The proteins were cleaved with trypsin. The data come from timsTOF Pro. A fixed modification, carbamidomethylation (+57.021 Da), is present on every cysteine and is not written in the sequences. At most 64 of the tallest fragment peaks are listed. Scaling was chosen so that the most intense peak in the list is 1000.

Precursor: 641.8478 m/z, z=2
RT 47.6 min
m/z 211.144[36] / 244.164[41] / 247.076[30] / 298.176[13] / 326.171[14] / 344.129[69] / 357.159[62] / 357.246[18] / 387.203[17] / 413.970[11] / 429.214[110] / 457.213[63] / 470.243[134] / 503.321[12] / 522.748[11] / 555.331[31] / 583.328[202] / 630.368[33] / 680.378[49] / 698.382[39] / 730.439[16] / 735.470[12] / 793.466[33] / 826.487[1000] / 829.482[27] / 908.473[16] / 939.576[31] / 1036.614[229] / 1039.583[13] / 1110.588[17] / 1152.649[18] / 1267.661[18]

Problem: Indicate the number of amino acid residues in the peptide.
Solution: 11 residues in total.

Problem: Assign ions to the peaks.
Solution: 244.164: y2 +PK | 357.246: y3 +I | 630.368: y5 +CL | 826.487: y7 +PV | 939.576: y8 +I | 1036.614: y9 +P | 247.076: b2 +MD | 344.129: b3 +P | 457.213: b4 +I | 211.144: int PI | 326.171: int DPI | 357.159: int PVC | 470.243: int IPVC | 583.328: int PVCLI | 680.378: int PIPVCL

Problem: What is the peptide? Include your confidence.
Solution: MDPIPVCLIPK
Confidence in the match: 99%
Runners-up: none in contention

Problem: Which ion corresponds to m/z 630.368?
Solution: Ion y5 is the peak at m/z 630.368: the last 5 residues (CLIPK), charge 1+.

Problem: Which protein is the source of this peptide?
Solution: NH(3)-dependent NAD(+) synthetase (SAMN05444388_101113, A0A1M5FUR6), residues 255 to 265.

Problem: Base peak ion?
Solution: m/z 826.487 = y7; the last 7 residues (PVCLIPK), charge 1+.

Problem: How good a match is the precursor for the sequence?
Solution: Taking 641.8485 as the calculated m/z, the error equals -1.1 ppm.